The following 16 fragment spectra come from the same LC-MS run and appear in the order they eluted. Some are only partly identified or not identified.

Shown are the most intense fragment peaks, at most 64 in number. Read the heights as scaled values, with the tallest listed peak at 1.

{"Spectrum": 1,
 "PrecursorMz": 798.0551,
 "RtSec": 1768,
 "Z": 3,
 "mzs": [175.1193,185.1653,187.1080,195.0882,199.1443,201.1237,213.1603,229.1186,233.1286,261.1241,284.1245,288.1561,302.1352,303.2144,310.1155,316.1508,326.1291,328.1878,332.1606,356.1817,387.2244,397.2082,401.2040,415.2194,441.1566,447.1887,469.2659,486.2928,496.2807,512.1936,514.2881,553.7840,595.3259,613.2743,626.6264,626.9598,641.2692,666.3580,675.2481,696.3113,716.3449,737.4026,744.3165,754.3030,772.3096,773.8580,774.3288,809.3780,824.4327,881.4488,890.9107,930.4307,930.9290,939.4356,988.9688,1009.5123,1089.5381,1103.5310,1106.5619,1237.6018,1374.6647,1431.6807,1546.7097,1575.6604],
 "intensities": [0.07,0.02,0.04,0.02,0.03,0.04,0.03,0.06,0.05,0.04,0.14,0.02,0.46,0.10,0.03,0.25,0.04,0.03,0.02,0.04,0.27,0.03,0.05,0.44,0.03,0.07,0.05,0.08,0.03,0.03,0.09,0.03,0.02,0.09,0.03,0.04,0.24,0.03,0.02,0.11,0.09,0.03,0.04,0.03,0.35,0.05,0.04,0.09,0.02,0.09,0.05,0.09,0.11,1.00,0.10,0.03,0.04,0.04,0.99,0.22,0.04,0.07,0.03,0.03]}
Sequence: VSDLVPYADGHMPQGSAAYEKR picked at isotope +1 (firm)
Matched peaks:
175.1193,y1
185.1653,int(LV-28)
187.1080,b2
195.0882,int(GH)
201.1237,int(DL-28)
213.1603,int(LV)
229.1186,int(DL)
233.1286,int(PY-28)
261.1241,int(PY)
284.1245,b3-18
302.1352,b3
303.2144,y2
310.1155,int(DGH)
316.1508,int(SDL)
326.1291,int(GHM)
328.1878,int(DLV)
332.1606,int(PYA)
387.2244,a4
397.2082,b4-18
415.2194,b4
441.1566,int(DGHM)
447.1887,int(PYAD)
486.2928,a5
496.2807,b5-18
514.2881,b5
553.7840,y10^2+
595.3259,y4
641.2692,int(PYADGH)
666.3580,y5
716.3449,y13^2+
737.4026,y6
773.8580,y14^2+
809.3780,y15^2+
824.4327,y7
881.4488,y8
890.9107,y16^2+
930.4307,y17-18^2+
930.9290,y17-17^2+
939.4356,y17^2+
988.9688,y18^2+
1009.5123,y9
1089.5381,y10-17
1106.5619,y10
1237.6018,y11
1374.6647,y12
1431.6807,y13
1546.7097,y14

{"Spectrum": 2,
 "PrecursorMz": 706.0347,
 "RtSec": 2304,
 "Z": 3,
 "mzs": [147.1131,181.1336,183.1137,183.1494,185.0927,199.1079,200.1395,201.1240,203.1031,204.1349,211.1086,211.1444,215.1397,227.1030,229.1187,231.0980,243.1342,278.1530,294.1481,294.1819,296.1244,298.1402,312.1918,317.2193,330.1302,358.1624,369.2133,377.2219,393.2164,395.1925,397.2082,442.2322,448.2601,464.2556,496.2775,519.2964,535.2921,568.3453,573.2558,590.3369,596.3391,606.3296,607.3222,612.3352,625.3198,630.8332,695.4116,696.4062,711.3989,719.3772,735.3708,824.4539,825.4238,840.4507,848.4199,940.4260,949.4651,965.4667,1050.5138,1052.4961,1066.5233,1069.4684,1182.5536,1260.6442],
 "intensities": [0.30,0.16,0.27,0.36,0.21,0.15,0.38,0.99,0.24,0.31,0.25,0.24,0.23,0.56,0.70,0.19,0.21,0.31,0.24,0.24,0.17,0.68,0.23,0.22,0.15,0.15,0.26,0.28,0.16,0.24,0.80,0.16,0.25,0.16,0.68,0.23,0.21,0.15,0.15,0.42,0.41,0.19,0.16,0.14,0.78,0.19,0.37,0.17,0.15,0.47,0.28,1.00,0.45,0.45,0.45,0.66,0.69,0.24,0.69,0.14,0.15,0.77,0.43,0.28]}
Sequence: AKP[Oxidation]EAVVEP[Oxidation]LTTEEAAAVMK (fair)
Matched peaks:
147.1131,y1
183.1137,b2-17
200.1395,b2
278.1530,y2
330.1302,int(EEA)
377.2219,y3
442.2322,b4
448.2601,y4
519.2964,y5
590.3369,y6
612.3352,b6
711.3989,b7
719.3772,y7
840.4507,b8
848.4199,y8
949.4651,y9
1050.5138,y10

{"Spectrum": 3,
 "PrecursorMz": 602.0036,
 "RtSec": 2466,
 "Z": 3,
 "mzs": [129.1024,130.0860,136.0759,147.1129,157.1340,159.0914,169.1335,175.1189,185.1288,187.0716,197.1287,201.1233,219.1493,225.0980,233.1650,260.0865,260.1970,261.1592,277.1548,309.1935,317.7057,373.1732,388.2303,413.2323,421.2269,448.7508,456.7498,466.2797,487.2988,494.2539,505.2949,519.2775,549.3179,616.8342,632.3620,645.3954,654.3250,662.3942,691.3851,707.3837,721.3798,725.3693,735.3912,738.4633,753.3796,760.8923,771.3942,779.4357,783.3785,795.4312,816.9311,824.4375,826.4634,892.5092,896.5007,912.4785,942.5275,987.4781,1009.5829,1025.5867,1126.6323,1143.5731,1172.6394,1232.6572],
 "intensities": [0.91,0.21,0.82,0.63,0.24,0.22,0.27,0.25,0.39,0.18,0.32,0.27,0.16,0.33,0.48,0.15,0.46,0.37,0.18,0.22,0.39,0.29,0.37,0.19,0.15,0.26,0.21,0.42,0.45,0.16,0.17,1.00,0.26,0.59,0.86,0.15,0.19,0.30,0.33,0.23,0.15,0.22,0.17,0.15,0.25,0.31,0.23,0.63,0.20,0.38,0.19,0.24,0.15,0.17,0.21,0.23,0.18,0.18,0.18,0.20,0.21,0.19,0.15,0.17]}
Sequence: KISHP[Oxidation]VYALFIGSDIK (tentative)
Matched peaks:
129.1024,y1-18
130.0860,y1-17
136.0759,Imm-Y
147.1129,y1
260.0865,int(GSD)
260.1970,y2
373.1732,int(IGSD)
421.2269,b7^2+
456.7498,b8^2+
466.2797,b4
519.2775,y5
632.3620,y6
779.4357,y7
824.4375,b7-17
892.5092,y8
912.4785,b8
1025.5867,b9
1126.6323,y10
1172.6394,b10

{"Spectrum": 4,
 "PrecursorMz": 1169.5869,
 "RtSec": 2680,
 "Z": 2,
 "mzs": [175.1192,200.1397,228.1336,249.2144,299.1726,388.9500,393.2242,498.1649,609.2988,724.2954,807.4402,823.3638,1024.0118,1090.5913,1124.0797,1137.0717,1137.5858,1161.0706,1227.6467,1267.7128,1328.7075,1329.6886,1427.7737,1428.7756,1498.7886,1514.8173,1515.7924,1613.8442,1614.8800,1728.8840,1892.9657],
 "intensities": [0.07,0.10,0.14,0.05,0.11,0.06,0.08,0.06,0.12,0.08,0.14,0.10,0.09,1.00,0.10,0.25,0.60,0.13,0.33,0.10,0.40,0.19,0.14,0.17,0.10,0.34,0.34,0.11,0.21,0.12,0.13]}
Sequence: NIAM[Oxidation]YDVSVTHPSVVVSEAFR picked at isotope +1 (firm)
Matched peaks:
175.1192,y1
200.1397,a2
228.1336,b2
299.1726,b3
393.2242,y3
609.2988,y5
724.2954,b6
807.4402,y7
823.3638,b7
1090.5913,y10
1227.6467,y11
1328.7075,y12
1427.7737,y13
1428.7756,y13 isotope
1514.8173,y14
1613.8442,y15
1728.8840,b16

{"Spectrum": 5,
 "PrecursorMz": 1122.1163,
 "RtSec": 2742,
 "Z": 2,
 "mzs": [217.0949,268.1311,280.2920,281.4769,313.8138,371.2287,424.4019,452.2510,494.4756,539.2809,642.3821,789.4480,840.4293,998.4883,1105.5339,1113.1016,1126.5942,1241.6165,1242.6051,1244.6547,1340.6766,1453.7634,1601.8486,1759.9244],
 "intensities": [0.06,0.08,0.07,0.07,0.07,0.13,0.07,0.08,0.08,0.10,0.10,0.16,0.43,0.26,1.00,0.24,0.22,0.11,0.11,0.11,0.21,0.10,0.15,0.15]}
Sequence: LKEISAFIVDKGTPGFSFGTK picked at isotope +1 (firm)
Matched peaks:
371.2287,b3
452.2510,y4
539.2809,y5
642.3821,b6
789.4480,b7
840.4293,y8
998.4883,y10
1113.1016,p-17^2+
1126.5942,y11
1241.6165,y12
1340.6766,y13
1453.7634,y14

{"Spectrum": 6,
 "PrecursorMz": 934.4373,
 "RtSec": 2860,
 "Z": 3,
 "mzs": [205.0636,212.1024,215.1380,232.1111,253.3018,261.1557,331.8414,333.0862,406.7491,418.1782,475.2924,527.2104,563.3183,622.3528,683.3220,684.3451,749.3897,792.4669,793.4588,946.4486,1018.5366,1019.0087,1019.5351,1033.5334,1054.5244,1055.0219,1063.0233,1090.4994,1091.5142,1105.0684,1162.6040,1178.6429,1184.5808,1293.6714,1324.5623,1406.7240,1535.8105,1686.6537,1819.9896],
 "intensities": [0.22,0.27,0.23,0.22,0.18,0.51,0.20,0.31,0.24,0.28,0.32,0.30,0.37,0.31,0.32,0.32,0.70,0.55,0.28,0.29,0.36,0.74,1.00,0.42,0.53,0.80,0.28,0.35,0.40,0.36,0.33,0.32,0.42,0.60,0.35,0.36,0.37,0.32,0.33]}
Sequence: GM[Oxidation]GTAC[Carbamidomethyl]VAGC[Carbamidomethyl]GDIQLDEEKGLFTLGGK picked at isotope +1 (good)
Matched peaks:
205.0636,b2
261.1557,y3
333.0862,int(C[Carbamidomethyl]GD)
475.2924,y5
622.3528,y6
792.4669,y8
1019.0087,y19^2+
1054.5244,y20^2+
1055.0219,y20^2+ isotope
1178.6429,y11
1293.6714,y12

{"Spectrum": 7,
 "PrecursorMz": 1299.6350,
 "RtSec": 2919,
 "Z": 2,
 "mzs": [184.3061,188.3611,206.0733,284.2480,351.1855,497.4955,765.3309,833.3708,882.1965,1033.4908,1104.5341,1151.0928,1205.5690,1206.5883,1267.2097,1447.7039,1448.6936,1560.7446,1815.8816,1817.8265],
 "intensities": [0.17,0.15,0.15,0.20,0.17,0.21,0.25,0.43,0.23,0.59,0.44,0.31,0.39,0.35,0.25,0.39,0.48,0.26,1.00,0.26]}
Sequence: AFFSNTNPASLELTASINDNSNAAK picked at isotope +1 (good)
Matched peaks:
765.3309,b7-17
833.3708,y8
1033.4908,y10
1104.5341,y11
1205.5690,y12
1447.7039,y14
1815.8816,y18

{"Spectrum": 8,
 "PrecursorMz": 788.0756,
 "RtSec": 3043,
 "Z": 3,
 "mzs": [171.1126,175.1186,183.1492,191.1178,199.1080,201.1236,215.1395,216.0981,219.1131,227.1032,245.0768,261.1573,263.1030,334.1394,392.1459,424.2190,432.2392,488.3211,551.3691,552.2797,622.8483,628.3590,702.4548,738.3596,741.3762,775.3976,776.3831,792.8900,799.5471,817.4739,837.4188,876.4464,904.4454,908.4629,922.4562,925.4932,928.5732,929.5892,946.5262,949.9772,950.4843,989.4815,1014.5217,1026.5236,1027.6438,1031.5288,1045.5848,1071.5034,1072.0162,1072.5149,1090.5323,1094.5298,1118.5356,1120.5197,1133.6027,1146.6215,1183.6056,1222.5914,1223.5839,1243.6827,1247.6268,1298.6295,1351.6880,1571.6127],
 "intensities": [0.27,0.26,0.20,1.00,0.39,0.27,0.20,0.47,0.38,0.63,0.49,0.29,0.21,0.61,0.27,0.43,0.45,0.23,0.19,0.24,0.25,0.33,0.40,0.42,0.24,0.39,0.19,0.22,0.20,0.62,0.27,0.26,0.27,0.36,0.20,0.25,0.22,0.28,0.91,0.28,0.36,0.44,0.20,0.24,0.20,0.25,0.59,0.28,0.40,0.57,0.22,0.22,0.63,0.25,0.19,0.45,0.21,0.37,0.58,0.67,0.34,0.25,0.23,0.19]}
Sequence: RFQPVM[Oxidation]VDEPTVEDTISILR picked at isotope +1 (firm)
Matched peaks:
175.1186,y1
432.2392,b3
488.3211,y4
628.3590,b5
702.4548,y6
775.3976,b6
817.4739,y7
908.4629,y16-17^2+
925.4932,b8-64
946.5262,y8
989.4815,b8
1045.5848,y9
1090.5323,a9
1094.5298,y19-17^2+
1118.5356,b9
1146.6215,y10
1243.6827,y11
1298.6295,b11-18

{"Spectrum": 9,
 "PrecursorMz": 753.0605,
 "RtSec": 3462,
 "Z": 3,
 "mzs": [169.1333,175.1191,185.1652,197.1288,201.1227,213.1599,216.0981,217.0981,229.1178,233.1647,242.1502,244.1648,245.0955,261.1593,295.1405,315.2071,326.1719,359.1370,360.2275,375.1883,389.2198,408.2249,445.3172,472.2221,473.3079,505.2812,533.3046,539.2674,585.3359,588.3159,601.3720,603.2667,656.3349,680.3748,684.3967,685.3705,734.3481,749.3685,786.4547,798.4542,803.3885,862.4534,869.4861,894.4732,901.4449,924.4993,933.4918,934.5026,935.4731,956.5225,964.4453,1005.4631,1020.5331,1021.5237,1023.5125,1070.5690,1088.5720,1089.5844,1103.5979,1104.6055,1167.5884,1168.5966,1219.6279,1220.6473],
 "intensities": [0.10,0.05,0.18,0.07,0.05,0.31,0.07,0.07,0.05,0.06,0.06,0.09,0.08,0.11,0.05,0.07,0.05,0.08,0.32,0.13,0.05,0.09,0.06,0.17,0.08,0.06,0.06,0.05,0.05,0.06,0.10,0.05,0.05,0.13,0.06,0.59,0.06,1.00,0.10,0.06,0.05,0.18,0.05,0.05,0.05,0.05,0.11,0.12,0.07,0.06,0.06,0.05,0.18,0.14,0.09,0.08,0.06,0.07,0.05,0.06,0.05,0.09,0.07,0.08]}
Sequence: VLFLQGGASSQFSAIPM[Oxidation]NLMK picked at isotope +2 (good) or VLFLQGGASSQFSAIPMNLM[Oxidation]K picked at isotope +2 (speculative) or VLFLQGGASSQFSAIP[Oxidation]MNLMK picked at isotope +2 (speculative)
Matched peaks under the best match:
185.1652,a2
213.1599,b2
216.0981,int(SQ)
233.1647,int(LF-28)
242.1502,int(LQ)
245.0955,int(PM[Oxidation])
261.1593,int(LF)
359.1370,int(PM[Oxidation]N)
360.2275,b3
375.1883,y6^2+
389.2198,int(FLQ)
445.3172,a4
472.2221,int(IPM[Oxidation]N)
473.3079,b4
505.2812,y4
588.3159,y5-64
601.3720,b5
603.2667,int(PM[Oxidation]NLM)
685.3705,y6-64
749.3685,y6
786.4547,b8
798.4542,y7-64
862.4534,y7
869.4861,y8-64
933.4918,y8
934.5026,y8 isotope
956.5225,y9-64
1070.5690,b11-18
1088.5720,b11
1089.5844,b11 isotope
1103.5979,y10-64
1104.6055,y10-64 isotope
1167.5884,y10
1168.5966,y10 isotope

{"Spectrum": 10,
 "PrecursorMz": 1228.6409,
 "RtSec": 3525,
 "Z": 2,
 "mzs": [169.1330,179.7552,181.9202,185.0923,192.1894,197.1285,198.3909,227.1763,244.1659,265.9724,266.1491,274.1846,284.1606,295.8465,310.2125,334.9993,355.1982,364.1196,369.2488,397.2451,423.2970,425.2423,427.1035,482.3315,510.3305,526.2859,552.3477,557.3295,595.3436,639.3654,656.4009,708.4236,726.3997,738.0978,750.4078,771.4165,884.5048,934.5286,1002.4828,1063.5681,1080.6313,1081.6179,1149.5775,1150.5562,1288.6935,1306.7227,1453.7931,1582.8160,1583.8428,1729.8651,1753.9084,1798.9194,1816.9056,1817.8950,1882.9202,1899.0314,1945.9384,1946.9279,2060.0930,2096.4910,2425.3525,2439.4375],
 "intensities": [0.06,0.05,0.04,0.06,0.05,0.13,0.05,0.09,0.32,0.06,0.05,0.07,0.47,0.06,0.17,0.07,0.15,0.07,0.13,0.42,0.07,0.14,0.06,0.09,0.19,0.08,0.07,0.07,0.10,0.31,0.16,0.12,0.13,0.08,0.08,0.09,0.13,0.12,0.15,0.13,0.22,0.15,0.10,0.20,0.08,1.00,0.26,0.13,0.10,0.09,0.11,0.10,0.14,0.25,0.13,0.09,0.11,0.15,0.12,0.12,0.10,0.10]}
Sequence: SPVILESM[Oxidation]EFPEPVIDVAIEPK picked at isotope +1 (firm)
Matched peaks:
169.1330,int(PV-28)
185.0923,b2
197.1285,int(PV)
227.1763,int(IL)
244.1659,y2
266.1491,b3-18
284.1606,b3
310.2125,int(PVI)
355.1982,y3-18
364.1196,int(ESM[Oxidation])
369.2488,a4
397.2451,b4
423.2970,int(PVIL)
425.2423,int(PVID)
482.3315,a5
510.3305,b5
557.3295,y5
595.3436,int(PVIDVA)
639.3654,b6
656.4009,y6
726.3997,b7
771.4165,y7
884.5048,y8
1002.4828,b9
1080.6313,y10
1306.7227,y12
1453.7931,y13
1582.8160,y14
1729.8651,y15
1798.9194,y16-18
1816.9056,y16
1817.8950,y16 isotope
1945.9384,y17
1946.9279,y17 isotope

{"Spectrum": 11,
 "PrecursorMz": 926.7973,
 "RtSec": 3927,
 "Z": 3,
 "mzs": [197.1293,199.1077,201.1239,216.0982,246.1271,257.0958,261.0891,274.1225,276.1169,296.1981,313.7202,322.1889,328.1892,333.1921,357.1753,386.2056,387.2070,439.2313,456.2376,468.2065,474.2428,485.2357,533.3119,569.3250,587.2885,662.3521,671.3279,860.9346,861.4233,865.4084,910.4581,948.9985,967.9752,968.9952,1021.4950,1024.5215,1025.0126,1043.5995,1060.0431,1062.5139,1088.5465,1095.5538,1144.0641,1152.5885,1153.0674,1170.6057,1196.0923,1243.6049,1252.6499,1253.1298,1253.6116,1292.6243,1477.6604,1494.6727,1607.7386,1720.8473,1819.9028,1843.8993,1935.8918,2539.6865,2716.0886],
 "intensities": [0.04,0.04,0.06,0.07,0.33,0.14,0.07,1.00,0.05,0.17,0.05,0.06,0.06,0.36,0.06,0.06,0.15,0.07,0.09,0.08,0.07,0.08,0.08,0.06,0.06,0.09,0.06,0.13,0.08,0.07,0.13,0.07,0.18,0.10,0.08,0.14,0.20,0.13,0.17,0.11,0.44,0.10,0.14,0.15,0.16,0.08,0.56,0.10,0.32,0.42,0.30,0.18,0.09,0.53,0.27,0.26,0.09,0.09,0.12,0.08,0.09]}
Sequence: LC[Carbamidomethyl]LSQGALDVLISDTEERDESIWK picked at isotope +1 (firm)
Matched peaks:
201.1239,int(LS)
216.0982,int(SQ)
246.1271,a2
274.1225,b2
328.1892,int(LDV)
333.1921,y2
357.1753,int(GALD)
386.2056,int(LSQG)
387.2070,b3
474.2428,b4
533.3119,y4
587.2885,y9-18^2+
662.3521,y5
860.9346,y14^2+
910.4581,y15^2+
967.9752,y16^2+
1024.5215,y17^2+
1060.0431,y18^2+
1062.5139,y8
1088.5465,y19^2+
1144.0641,y20-17^2+
1152.5885,y20^2+
1170.6057,b11
1196.0923,y21^2+
1243.6049,y22-18^2+
1252.6499,y22^2+
1292.6243,y10
1477.6604,y12-17
1494.6727,y12
1607.7386,y13
1720.8473,y14
1819.9028,y15

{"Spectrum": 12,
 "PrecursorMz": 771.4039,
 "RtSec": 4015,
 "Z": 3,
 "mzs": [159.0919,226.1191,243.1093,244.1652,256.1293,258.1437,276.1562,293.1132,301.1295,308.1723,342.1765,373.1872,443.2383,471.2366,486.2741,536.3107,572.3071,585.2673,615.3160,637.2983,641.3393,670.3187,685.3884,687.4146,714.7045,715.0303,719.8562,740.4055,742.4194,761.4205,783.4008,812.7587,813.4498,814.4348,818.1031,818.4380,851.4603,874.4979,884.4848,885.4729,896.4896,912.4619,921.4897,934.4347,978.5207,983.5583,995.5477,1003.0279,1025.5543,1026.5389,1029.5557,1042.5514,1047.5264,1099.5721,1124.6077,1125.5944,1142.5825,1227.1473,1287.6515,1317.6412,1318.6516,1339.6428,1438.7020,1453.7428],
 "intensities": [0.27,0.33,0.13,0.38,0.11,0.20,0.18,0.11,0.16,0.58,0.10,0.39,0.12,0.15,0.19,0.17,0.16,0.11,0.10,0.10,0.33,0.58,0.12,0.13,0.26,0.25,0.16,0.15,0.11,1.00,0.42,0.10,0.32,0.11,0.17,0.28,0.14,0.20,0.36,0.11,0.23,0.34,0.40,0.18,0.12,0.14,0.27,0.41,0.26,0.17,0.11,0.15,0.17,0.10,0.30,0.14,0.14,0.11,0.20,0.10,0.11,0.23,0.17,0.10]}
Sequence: not identified

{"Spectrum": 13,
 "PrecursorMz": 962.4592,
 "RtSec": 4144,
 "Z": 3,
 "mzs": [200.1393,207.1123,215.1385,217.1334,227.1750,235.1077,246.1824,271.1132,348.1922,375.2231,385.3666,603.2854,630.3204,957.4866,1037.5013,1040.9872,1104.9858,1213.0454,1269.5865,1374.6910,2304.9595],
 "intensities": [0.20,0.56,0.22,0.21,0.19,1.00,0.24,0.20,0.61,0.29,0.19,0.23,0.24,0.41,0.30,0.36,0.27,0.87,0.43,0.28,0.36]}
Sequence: AYLISEEANDLLQDVREFC[Carbamidomethyl]EN[Deamidated]EVK (tentative) or AYLISEEAN[Deamidated]DLLQDVREFC[Carbamidomethyl]ENEVK (speculative) or AYLISEEANDLLQ[Deamidated]DVREFC[Carbamidomethyl]ENEVK (speculative)
Matched peaks under the best match:
207.1123,a2
227.1750,int(LI)
235.1077,b2
246.1824,y2
348.1922,b3
375.2231,y3
1213.0454,y20^2+
1269.5865,y21^2+

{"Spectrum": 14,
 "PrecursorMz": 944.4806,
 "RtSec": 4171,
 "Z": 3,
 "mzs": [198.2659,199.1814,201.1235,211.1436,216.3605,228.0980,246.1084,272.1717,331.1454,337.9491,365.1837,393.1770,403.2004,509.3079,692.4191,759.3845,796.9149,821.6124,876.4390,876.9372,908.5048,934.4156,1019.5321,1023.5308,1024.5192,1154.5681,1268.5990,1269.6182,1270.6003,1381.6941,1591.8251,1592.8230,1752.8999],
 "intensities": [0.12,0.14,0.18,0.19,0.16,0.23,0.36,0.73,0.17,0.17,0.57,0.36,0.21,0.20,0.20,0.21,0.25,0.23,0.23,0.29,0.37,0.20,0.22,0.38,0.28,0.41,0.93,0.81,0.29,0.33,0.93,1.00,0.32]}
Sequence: TSGFIGTMLGIC[Carbamidomethyl]PLLNMDSEGHLIPR picked at isotope +2 (good)
Matched peaks:
211.1436,int(PL)
228.0980,b3-18
246.1084,b3
272.1717,y2
331.1454,int(GIC[Carbamidomethyl])
365.1837,a4
393.1770,b4
403.2004,int(IGTM)
692.4191,y6
876.4390,y15^2+
876.9372,y15^2+ isotope
908.5048,y8
1023.5308,y9
1154.5681,y10
1268.5990,y11
1270.6003,b24-18^2+
1381.6941,y12
1591.8251,y14
1592.8230,y14 isotope

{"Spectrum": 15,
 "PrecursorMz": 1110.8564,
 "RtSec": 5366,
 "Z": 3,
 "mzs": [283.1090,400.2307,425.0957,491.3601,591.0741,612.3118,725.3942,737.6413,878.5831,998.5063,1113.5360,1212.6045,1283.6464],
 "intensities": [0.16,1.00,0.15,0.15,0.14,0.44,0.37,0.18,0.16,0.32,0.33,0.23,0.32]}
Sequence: ALEDPNSEWGDKIMELM[Oxidation]AAVDSWIPDPQR picked at isotope +1 (tentative) or ALEDPNSEWGDKIM[Oxidation]ELMAAVDSWIPDPQR picked at isotope +1 (speculative) or ALEDPNSEW[Oxidation]GDKIMELMAAVDSWIPDPQR picked at isotope +1 (speculative)
Matched peaks under the best match:
400.2307,y3
612.3118,y5
725.3942,y6
998.5063,y8
1113.5360,y9
1212.6045,y10
1283.6464,y11

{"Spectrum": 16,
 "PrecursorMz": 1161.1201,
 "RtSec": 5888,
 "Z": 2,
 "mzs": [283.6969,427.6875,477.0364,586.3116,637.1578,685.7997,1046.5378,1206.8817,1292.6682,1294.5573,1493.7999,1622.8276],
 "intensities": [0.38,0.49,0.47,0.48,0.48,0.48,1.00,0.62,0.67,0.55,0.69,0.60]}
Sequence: LASNSLLESLVFALESAEDIAK picked at isotope +1 (tentative)
Matched peaks:
586.3116,b6
1046.5378,y10
1292.6682,y12

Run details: Species in the dataset: Anaerostipes caccae and Pseudoramibacter alactolyticus. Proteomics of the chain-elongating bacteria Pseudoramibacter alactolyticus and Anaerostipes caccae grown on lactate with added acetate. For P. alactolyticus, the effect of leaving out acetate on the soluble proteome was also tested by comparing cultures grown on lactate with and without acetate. The sample: material: cells; time: mid-exponential phase. Enzymatic digestion was performed using trypsin. Recorded with HCD fragmentation (instrument: Q Exactive).